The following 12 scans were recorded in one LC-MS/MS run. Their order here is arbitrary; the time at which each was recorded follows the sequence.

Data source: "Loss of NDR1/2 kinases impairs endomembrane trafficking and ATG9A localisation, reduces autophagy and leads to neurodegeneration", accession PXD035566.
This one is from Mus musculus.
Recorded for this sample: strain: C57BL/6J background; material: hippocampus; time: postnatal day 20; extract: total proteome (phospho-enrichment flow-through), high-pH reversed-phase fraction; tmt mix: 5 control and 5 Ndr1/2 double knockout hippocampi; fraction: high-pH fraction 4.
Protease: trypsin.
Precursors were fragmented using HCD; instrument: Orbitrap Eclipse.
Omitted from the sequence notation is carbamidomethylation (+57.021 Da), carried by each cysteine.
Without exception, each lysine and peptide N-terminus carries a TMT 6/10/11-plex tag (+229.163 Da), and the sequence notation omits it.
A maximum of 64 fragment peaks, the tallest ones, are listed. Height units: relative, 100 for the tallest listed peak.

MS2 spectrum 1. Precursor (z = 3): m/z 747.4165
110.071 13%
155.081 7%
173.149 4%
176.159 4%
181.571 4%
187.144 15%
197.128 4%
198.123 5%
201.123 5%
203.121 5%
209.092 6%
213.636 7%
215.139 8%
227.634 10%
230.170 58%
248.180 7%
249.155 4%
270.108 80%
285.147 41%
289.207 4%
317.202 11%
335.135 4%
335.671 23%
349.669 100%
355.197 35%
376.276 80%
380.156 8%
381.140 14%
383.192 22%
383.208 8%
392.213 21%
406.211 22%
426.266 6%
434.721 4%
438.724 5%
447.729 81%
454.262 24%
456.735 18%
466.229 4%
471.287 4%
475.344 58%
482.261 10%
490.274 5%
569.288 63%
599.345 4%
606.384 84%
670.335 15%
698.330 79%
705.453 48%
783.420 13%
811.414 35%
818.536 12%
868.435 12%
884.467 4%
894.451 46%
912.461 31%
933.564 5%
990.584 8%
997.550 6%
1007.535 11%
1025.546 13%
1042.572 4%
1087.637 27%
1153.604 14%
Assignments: 376.276: y1 +K, 475.344: y2 +V, 606.384: y3 +M, 705.453: y4 +V, 818.536: y5 +I, 933.564: y6 +D, 990.584: y7 +G, 1087.637: y8 +P, 317.202: b1 +S, 454.262: b2 +H, 227.634: b2(2+), 569.288: b3 +D, 285.147: b3(2+), 698.330: b4 +E, 349.669: b4(2+), 811.414: b5 +I, 406.211: b5(2+), 912.461: b6 +T, 456.735: b6(2+), 1025.546: b7 +I, 1153.604: b8 +Q, 599.345: y9-18(2+), 894.451: b6-18, 447.729: b6-18(2+), 1007.535: b7-18, 289.207: a1, 426.266: a2, 670.335: a4, 783.420: a5, 884.467: a6, 997.550: a7, 155.081: internal-PG, 187.144: internal-IT-28, 197.128: internal-IT-18, 215.139: internal-IT, 270.108: internal-PGD, 383.192: internal-PGDI, 482.261: internal-PGDIV, 110.071: immonium H, 230.170: whole tag
Interpretation: SHDEITIQPGDIVMVK [almost certain]
tR = 101.4 min

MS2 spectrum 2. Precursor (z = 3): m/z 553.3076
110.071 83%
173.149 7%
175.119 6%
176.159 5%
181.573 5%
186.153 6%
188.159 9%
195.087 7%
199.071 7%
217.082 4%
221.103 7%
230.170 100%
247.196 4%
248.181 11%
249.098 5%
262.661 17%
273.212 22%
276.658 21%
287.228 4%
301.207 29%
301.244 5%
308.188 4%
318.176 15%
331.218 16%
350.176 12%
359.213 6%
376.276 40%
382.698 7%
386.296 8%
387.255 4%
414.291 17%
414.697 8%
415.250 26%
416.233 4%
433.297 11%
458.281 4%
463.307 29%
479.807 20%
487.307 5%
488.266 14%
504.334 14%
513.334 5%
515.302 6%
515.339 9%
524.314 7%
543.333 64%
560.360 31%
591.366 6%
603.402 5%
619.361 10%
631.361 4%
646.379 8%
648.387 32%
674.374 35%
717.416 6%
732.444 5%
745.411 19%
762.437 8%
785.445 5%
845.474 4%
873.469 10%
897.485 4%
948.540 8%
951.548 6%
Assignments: 376.276: y1 +K, 463.307: y2 +S, 591.366: y3 +Q, 648.387: y4 +G, 785.445: y5 +H, 301.207: b1 +A, 414.291: b2 +I, 543.333: b3 +E, 674.374: b4 +M, 745.411: b5 +A, 873.469: b6 +Q, 631.361: y4-17, 273.212: a1, 386.296: a2, 515.339: a3, 646.379: a4, 717.416: a5, 845.474: a6, 195.087: internal-HG, 110.071: immonium H, 230.170: whole tag
Interpretation: AIEMAQHGQSK [almost certain]
tR = 37.0 min

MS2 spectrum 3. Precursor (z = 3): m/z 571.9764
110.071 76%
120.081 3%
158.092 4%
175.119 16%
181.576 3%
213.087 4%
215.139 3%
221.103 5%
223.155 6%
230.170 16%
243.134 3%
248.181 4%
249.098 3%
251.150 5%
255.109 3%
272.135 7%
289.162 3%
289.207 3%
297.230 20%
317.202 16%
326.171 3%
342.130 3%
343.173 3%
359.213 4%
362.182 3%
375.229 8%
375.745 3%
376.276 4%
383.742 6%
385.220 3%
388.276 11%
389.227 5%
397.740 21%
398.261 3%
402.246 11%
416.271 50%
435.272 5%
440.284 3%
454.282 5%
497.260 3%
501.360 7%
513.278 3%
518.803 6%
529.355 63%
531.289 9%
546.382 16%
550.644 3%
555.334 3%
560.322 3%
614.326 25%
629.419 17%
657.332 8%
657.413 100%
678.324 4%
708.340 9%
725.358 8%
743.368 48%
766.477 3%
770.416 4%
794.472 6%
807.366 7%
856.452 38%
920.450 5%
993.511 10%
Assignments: 175.119: y1 +R, 289.162: y2 +N, 402.246: y3 +L, 531.289: y4 +E, 678.324: y5 +M[Oxidation], 807.366: y6 +E, 920.450: y7 +L, 317.202: b1 +S, 416.271: b2 +V, 529.355: b3 +L, 657.413: b4 +Q, 794.472: b5 +H, 397.740: b5(2+), 454.282: b6(2+) +L, 518.803: b7(2+) +E, 158.092: y1-17, 272.135: y2-17, 385.220: y3-17, 513.278: y4-18, 614.326: y5-64, 743.368: y6-64, 856.452: y7-64, 993.511: y8-64, 398.261: b2-18, 389.227: b5-17(2+), 289.207: a1, 388.276: a2, 501.360: a3, 629.419: a4, 766.477: a5, 550.644: parent-64(3+), 215.139: internal-LE-28, 223.155: internal-HL-28, 243.134: internal-LE, 251.150: internal-HL, 110.071: immonium H, 230.170: whole tag
Interpretation: SVLQHLEM[Oxidation]ELNR [almost certain]
tR = 100.8 min

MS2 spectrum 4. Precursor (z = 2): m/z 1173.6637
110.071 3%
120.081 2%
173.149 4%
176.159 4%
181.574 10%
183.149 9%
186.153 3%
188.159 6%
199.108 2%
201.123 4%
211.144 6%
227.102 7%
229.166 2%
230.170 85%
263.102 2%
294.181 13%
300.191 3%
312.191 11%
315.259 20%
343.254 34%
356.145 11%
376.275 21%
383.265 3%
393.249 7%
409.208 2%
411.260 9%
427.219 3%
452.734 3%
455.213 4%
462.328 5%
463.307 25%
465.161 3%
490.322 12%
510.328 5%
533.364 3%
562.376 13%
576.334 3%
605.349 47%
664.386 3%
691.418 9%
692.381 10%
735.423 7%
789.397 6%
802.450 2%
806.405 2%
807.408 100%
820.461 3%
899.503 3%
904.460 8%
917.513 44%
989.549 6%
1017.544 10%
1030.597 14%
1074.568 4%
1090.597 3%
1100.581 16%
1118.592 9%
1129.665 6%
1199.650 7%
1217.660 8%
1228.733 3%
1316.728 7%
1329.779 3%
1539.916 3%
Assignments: 376.275: y1 +K, 463.307: y2 +S, 562.376: y3 +V, 691.418: y4 +E, 820.461: y5 +E, 917.513: y6 +P, 1030.597: y7 +L, 1129.665: y8 +V, 1228.733: y9 +V, 1329.779: y10 +T, 1539.916: y12 +PI, 343.254: b1 +L, 490.322: b2 +F, 605.349: b3 +D, 692.381: b4 +S, 807.408: b5 +D, 904.460: b6 +P, 1017.544: b7 +I, 1118.592: b8 +T, 1217.660: b9 +V, 1316.728: b10 +V, 802.450: y5-18, 899.503: y6-18, 789.397: b5-18, 1100.581: b8-18, 1199.650: b9-18, 315.259: a1, 462.328: a2, 664.386: a4, 989.549: a7, 1090.597: a8, 183.149: internal-PI-28, 199.108: internal-PE-28, 201.123: internal-TV, 211.144: internal-PI, 227.102: internal-PE, 263.102: internal-FD, 294.181: internal-PIT-18, 300.191: internal-TVV, 312.191: internal-PIT, 356.145: internal-PEE, 411.260: internal-PITV, 427.219: internal-DPIT, 455.213: internal-PEEV, 465.161: internal-FDSD, 510.328: internal-PITVV, 120.081: immonium F, 230.170: whole tag
Interpretation: LFDSDPITVVLPEEVSK [almost certain]
tR = 153.5 min

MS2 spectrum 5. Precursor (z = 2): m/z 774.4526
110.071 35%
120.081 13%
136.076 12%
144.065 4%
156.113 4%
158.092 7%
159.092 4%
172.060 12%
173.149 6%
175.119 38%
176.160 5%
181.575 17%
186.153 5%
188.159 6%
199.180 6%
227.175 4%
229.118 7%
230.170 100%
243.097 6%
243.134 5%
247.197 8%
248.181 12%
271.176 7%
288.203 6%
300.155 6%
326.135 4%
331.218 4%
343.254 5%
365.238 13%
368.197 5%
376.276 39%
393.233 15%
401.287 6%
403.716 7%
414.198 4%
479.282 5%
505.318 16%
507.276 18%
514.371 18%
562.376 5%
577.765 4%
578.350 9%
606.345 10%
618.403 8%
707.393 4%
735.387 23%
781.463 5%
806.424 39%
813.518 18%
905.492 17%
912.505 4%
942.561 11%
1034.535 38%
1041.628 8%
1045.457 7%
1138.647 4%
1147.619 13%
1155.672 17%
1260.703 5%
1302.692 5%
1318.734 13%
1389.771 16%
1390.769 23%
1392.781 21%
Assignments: 175.119: y1 +R, 288.203: y2 +I, 401.287: y3 +L, 514.371: y4 +L, 813.518: y7 +AVE, 942.561: y8 +E, 1041.628: y9 +V, 1155.672: y10 +N, 393.233: b1 +Y, 507.276: b2 +N, 606.345: b3 +V, 735.387: b4 +E, 806.424: b5 +A, 905.492: b6 +V, 1034.535: b7 +E, 1147.619: b8 +L, 1260.703: b9 +L, 158.092: y1-17, 271.176: y2-17, 1138.647: y10-17, 365.238: a1, 479.282: a2, 707.393: a4, 199.180: internal-LL-28, 227.175: internal-LL, 229.118: internal-VE, 243.134: internal-EL, 300.155: internal-VEA, 414.198: internal-NVEA, 136.076: immonium Y, 230.170: whole tag
Interpretation: YNVEAVELLIR [almost certain]
tR = 130.8 min

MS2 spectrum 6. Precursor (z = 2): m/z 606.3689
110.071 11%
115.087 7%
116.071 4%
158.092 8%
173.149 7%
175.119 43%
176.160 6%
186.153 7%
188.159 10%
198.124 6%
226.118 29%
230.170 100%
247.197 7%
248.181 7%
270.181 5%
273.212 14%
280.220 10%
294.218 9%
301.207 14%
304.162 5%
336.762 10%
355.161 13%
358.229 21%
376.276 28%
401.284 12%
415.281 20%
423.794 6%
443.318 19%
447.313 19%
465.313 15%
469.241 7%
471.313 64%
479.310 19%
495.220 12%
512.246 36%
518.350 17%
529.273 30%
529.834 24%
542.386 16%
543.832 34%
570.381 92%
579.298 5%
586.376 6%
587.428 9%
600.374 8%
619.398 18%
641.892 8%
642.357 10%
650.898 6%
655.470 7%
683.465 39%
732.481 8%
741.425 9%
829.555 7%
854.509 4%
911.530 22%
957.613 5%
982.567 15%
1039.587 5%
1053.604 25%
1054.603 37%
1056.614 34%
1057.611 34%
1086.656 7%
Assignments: 175.119: y1 +R, 304.162: y2 +E, 529.273: y4 +PQ, 642.357: y5 +I, 741.425: y6 +V, 854.509: y7 +L, 911.530: y8 +G, 301.207: b1 +A, 358.229: b2 +G, 471.313: b3 +L, 570.381: b4 +V, 683.465: b5 +I, 158.092: y1-17, 512.246: y4-17, 273.212: a1, 443.318: a3, 542.386: a4, 655.470: a5, 270.181: internal-GLV, 355.161: internal-PQE, 230.170: whole tag
Interpretation: AGLVIPQER [almost certain]
Probably mixed in: KIEQELTAAK (3+), giving 376.276: y1, 447.313: y2, 518.350: y3, 619.398: y4, 732.481: y5, 829.555: b3, 957.613: b4, 1086.656: b5
tR = 67.0 min

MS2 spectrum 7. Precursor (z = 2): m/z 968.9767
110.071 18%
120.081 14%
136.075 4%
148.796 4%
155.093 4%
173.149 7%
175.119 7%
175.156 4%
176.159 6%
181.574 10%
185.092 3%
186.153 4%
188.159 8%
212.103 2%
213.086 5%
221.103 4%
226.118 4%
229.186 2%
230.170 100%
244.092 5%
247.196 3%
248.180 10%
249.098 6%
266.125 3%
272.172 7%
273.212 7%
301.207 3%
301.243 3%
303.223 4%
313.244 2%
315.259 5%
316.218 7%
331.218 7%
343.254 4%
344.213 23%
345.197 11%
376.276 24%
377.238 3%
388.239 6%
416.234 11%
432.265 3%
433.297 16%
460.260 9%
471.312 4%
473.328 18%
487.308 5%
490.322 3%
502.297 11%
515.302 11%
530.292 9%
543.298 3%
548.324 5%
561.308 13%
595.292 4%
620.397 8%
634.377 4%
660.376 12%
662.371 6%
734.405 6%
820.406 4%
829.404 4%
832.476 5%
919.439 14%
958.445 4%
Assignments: 376.276: y1 +K, 473.328: y2 +P, 620.397: y3 +F, 832.476: y5 +PD, 344.213: b1 +N, 530.292: b2 +W, 829.404: b5 +PSD, 958.445: b6 +E, 316.218: a1, 502.297: a2, 120.081: immonium F, 230.170: whole tag
Interpretation: NWPSDEM[Oxidation]PDFPK [almost certain]
tR = 93.9 min

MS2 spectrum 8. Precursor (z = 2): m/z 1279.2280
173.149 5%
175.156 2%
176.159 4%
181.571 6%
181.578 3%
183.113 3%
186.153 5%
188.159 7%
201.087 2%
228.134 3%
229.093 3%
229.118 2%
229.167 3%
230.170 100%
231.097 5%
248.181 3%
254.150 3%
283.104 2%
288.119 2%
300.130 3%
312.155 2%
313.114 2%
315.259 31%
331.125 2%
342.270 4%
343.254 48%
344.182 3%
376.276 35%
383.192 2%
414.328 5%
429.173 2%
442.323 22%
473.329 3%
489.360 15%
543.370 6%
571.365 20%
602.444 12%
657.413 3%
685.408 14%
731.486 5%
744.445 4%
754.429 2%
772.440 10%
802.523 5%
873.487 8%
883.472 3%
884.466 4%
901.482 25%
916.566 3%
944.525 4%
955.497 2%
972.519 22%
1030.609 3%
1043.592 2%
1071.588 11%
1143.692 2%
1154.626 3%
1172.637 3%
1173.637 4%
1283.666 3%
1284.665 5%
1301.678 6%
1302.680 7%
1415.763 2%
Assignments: 376.276: y1 +K, 489.360: y2 +L, 602.444: y3 +L, 731.486: y4 +E, 802.523: y5 +A, 916.566: y6 +N, 1030.609: y7 +N, 1143.692: y8 +L, 343.254: b1 +I, 442.323: b2 +V, 571.365: b3 +E, 685.408: b4 +N, 772.440: b5 +S, 901.482: b6 +E, 972.519: b7 +A, 1071.588: b8 +V, 1172.637: b9 +T, 1301.678: b10 +E, 754.429: b5-18, 883.472: b6-18, 955.497: b7-17, 1154.626: b9-18, 1283.666: b10-18, 315.259: a1, 414.328: a2, 543.370: a3, 657.413: a4, 744.445: a5, 873.487: a6, 944.525: a7, 1043.592: a8, 201.087: internal-EA, 228.134: internal-LN, 229.093: internal-NN, 229.118: internal-VE, 231.097: internal-TE, 288.119: internal-SEA, 300.130: internal-NNA, 313.114: internal-ENS-18, 331.125: internal-ENS, 344.182: internal-TEI, 429.173: internal-NNAE, 230.170: whole tag, 1173.637: b9 isotope, 1302.680: b10 isotope
Interpretation: IVENSEAVTEILNNAELLK [almost certain]
tR = 162.8 min

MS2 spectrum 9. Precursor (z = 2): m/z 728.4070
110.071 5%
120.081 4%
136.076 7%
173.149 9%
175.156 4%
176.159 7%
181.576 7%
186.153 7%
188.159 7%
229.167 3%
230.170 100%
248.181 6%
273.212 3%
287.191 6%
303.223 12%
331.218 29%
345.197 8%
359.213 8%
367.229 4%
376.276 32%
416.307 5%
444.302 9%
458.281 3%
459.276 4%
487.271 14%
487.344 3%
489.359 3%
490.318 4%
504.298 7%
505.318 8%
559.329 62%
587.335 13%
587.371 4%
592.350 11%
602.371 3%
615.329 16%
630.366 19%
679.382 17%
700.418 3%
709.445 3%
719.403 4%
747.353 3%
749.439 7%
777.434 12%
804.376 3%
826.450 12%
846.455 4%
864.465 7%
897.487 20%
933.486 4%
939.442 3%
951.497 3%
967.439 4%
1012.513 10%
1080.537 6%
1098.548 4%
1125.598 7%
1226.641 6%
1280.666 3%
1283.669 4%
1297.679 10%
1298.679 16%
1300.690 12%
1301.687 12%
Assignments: 376.276: y1 +K, 505.318: y2 +E, 592.350: y3 +S, 679.382: y4 +S, 826.450: y5 +F, 897.487: y6 +A, 1012.513: y7 +D, 1125.598: y8 +L, 331.218: b1 +T, 444.302: b2 +L, 559.329: b3 +D, 630.366: b4 +A, 777.434: b5 +F, 864.465: b6 +S, 951.497: b7 +S, 1080.537: b8 +E, 846.455: b6-18, 933.486: b7-18, 303.223: a1, 416.307: a2, 602.371: a4, 749.439: a5, 719.403: parent-18(2+), 120.081: immonium F, 230.170: whole tag
Interpretation: TLDAFSSEK [almost certain]
tR = 76.8 min

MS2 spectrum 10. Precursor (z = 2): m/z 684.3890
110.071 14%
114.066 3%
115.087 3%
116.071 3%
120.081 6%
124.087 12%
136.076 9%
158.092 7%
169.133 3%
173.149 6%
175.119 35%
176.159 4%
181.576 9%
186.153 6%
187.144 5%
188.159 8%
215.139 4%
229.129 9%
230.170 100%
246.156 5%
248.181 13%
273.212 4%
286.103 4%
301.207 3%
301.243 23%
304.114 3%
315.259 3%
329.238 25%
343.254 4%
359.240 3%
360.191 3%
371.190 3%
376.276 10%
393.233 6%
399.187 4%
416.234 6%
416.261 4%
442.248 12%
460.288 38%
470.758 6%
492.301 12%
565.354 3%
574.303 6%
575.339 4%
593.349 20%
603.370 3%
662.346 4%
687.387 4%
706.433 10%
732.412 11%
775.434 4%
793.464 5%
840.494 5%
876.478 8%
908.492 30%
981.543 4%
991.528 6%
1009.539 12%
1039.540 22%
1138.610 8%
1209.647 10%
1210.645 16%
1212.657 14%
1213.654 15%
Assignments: 175.119: y1 +R, 246.156: y2 +A, 359.240: y3 +I, 460.288: y4 +T, 662.346: y6 +SD, 775.434: y7 +L, 876.478: y8 +T, 1039.540: y9 +Y, 329.238: b1 +V, 492.301: b2 +Y, 593.349: b3 +T, 706.433: b4 +L, 793.464: b5 +S, 908.492: b6 +D, 1009.539: b7 +T, 158.092: y1-17, 229.129: y2-17, 575.339: b3-18, 991.528: b7-18, 301.243: a1, 565.354: a3, 981.543: a7, 187.144: internal-TL-28, 215.139: internal-TL, 286.103: internal-SDT-18, 304.114: internal-SDT, 136.076: immonium Y, 230.170: whole tag
Interpretation: VYTLSDTIAR [almost certain]
tR = 83.3 min

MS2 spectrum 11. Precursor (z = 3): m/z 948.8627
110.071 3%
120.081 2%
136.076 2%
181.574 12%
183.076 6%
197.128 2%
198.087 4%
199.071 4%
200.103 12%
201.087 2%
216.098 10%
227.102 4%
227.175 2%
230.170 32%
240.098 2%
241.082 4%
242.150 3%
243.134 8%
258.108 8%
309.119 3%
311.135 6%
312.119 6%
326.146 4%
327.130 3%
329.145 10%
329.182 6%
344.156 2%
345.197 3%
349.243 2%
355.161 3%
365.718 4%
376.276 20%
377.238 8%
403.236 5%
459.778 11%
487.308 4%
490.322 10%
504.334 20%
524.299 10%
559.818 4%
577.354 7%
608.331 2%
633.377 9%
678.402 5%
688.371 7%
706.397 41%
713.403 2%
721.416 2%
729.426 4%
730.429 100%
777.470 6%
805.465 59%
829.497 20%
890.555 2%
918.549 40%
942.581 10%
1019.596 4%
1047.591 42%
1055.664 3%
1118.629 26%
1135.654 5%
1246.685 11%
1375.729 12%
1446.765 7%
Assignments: 376.276: y1 +K, 504.334: y2 +Q, 633.377: y3 +E, 730.429: y4 +P, 365.718: y4(2+), 829.497: y5 +V, 942.581: y6 +L, 1055.664: y7 +L, 377.238: b1 +F, 490.322: b2 +L, 577.354: b3 +S, 706.397: b4 +E, 805.465: b5 +V, 918.549: b6 +L, 1047.591: b7 +E, 1118.629: b8 +A, 1246.685: b9 +Q, 1375.729: b10 +E, 1446.765: b11 +A, 487.308: y2-17, 713.403: y4-17, 349.243: a1, 678.402: a4, 777.470: a5, 890.555: a6, 1019.596: a7, 183.076: internal-EA-18, 197.128: internal-VP, 198.087: internal-QS-18, 200.103: internal-AQ, 201.087: internal-EA, 216.098: internal-QS, 227.102: internal-PE, 227.175: internal-LL, 240.098: internal-QE-18, 242.150: internal-QL, 243.134: internal-LE, 258.108: internal-QE, 311.135: internal-EAQ-18, 326.146: internal-QSQ-18, 329.145: internal-EAQ, 329.182: internal-SQL, 344.156: internal-QSQ, 355.161: internal-PEQ, 120.081: immonium F, 230.170: whole tag
Interpretation: FLSEVLEAQEAQSQLLVPEQK [almost certain]
tR = 157.0 min

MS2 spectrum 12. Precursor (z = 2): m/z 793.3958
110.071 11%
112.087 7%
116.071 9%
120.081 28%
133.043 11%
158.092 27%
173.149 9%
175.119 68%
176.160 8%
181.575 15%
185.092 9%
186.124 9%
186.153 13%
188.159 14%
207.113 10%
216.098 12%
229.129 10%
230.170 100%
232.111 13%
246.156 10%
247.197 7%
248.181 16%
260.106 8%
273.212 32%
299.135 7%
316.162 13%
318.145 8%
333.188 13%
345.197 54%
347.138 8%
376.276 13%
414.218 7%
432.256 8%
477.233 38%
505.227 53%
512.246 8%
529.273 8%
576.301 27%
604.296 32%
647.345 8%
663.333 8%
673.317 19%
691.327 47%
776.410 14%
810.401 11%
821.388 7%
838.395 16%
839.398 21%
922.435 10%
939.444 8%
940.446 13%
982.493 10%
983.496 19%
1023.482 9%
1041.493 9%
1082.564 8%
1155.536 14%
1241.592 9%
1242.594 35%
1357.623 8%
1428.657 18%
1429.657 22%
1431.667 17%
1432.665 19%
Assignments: 175.119: y1 +R, 246.156: y2 +A, 333.188: y3 +S, 432.256: y4 +V, 647.345: y6 +TN, 982.493: y9 +SFT, 1241.592: y11 +CV, 345.197: b1 +D, 505.227: b2 +C, 604.296: b3 +V, 691.327: b4 +S, 838.395: b5 +F, 939.444: b6 +T, 158.092: y1-17, 229.129: y2-17, 316.162: y3-17, 529.273: y5-17, 673.317: b4-18, 477.233: a2, 576.301: a3, 663.333: a4, 810.401: a5, 216.098: internal-TN, 232.111: internal-CV-28, 260.106: internal-CV, 347.138: internal-CVS, 112.087: immonium R-17, 120.081: immonium F, 133.043: immonium C(cam), 230.170: whole tag
Interpretation: DCVSFTTNVSAR [almost certain]
tR = 64.3 min